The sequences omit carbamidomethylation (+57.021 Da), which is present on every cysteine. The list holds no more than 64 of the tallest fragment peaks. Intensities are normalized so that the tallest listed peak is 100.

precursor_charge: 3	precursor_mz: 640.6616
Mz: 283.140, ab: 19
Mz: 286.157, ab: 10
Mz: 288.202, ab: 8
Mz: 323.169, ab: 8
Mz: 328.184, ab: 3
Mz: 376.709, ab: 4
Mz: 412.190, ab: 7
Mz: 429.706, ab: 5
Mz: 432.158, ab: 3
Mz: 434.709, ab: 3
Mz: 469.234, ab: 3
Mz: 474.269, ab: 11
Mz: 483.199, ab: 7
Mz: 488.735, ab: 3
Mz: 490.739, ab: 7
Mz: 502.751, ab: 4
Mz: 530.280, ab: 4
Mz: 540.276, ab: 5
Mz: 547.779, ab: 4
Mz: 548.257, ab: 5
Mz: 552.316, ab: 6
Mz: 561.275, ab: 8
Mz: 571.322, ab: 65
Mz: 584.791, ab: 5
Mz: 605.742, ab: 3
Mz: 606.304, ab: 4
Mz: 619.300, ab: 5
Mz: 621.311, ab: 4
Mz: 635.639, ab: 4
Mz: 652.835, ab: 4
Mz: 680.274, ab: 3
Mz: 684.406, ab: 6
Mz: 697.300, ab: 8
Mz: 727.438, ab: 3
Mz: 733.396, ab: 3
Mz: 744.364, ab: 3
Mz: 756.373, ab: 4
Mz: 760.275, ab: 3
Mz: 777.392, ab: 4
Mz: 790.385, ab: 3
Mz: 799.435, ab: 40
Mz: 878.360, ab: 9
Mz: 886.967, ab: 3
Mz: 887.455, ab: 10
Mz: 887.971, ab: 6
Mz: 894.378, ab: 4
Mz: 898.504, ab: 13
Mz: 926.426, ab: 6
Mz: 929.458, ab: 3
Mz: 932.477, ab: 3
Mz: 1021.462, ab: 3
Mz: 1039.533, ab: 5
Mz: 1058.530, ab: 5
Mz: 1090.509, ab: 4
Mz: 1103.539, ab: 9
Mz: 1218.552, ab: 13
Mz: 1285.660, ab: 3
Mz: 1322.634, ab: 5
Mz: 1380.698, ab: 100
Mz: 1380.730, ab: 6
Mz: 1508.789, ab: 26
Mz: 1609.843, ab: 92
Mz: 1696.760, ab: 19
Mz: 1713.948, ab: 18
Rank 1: FYTKPPQCVDIPADLR, probability 99%
Molecular formula: C87H134N22O25S
Mass error: +1.0 ppm
Explained intensity: 65%
Backbone bonds with an ion: 11 of 15
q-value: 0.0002
Protein match: Secreted frizzled-related protein 1 (SFRP1, Q8N474)
Location: 51-66
Protein's organism: Homo sapiens
Residues the ladder does not order: P5-Q7, A13-D14, L15-R16
Assignments:
283.140  a2
288.202  y2
412.190  b3
474.269  y4
540.276  b4
561.275  b9++
571.322  y5
584.791  y10-H2O++
684.406  y6
697.300  int. PPQCVD
799.435  y7
886.967  y15++
898.504  y8
1058.530  y9
1103.539  b9-H2O
1218.552  b10-H2O
1380.698  y12
1508.789  y13
1609.843  y14

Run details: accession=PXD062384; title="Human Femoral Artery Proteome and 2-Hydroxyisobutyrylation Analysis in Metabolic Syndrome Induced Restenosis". The origin of the sample is Homo sapiens. Cleavage enzyme: trypsin. Recorded on timsTOF Pro. Fragments with a clear isotope pattern were recalculated as singly charged ions.